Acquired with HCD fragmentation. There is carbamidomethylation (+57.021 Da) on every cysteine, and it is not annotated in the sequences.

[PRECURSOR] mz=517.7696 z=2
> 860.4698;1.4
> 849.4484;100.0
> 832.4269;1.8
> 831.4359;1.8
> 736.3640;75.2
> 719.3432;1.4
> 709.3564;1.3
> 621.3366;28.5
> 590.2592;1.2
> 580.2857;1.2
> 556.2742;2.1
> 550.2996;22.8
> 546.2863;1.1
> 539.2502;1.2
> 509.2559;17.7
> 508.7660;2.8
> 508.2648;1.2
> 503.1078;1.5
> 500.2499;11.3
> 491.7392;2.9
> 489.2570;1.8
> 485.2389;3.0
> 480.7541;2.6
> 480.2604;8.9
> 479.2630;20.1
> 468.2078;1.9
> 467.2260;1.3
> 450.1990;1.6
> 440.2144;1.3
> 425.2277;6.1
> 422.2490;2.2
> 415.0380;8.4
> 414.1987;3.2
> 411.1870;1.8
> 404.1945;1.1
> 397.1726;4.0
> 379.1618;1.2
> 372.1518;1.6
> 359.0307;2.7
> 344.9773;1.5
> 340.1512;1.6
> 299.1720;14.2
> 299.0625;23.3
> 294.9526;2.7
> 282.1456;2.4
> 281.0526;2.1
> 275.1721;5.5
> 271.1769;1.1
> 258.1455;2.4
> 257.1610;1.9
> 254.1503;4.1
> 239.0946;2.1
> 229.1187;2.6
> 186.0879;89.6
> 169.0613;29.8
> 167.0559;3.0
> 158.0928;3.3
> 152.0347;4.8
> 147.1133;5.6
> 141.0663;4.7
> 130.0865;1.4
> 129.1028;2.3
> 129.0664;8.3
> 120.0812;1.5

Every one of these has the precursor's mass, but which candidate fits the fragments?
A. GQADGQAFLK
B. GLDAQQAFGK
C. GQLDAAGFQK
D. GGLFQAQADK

The answer is GQLDAAGFQK, option C.

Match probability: 99%
What each peak is: [(120.08, "imm F"), (129.07, "internal-AG"), (129.10, "y1-18"), (130.09, "y1-17"), (147.11, "y1"), (158.09, "a2"), (169.06, "b2-17"), (186.09, "b2"), (229.12, "internal-LD"), (257.16, "y2-18"), (258.15, "y2-17"), (271.18, "a3"), (275.17, "y2"), (282.15, "b3-17"), (299.17, "b3"), (397.17, "b4-17"), (404.19, "internal-AGFQ"), (414.20, "b4"), (425.23, "y8^2+"), (467.23, "b5-18"), (468.21, "b5-17"), (479.26, "y4"), (485.24, "b5"), (489.26, "y9^2+"), (508.77, "precursor-18^2+"), (509.26, "precursor-17^2+"), (539.25, "b6-17"), (550.30, "y5"), (556.27, "b6"), (621.34, "y6"), (719.34, "y7-17"), (736.36, "y7"), (831.44, "y8-18"), (832.43, "y8-17"), (849.45, "y8")]